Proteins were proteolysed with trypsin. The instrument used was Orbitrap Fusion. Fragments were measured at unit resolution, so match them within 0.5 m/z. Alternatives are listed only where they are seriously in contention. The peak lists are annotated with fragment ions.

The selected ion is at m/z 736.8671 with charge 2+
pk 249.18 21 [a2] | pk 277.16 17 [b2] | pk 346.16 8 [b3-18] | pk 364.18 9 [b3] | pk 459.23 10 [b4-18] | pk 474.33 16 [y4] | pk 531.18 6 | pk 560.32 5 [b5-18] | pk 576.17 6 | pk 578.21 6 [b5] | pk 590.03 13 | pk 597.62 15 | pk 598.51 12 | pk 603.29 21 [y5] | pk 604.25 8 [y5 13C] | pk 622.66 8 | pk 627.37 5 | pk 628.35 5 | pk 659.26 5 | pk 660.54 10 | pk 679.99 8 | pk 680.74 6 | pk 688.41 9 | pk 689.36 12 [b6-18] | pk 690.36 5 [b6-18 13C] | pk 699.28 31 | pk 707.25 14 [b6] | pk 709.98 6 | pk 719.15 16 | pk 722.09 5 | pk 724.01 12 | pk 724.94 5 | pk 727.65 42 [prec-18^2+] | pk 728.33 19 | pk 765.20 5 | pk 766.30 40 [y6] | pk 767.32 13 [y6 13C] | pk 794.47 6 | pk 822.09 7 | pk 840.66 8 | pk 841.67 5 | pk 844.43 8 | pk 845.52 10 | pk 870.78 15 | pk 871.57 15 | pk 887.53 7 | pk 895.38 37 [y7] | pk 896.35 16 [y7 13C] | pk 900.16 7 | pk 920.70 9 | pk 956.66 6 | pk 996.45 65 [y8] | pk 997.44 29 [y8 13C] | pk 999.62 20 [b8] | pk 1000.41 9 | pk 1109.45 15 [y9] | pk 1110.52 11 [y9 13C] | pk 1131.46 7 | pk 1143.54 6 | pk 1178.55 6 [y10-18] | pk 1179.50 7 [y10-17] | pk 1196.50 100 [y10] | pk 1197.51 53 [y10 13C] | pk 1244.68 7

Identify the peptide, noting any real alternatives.
* YISLTEYEDALR (99%)

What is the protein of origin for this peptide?
Nudix hydrolase domain-containing protein (KP509_02G060800, A0A8T2VHT5), residues 171 to 182.

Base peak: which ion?
The ion y10 gives the peak at m/z 1196.50; it corresponds to the last 10 residues (SLTEYEDALR), charge 1+.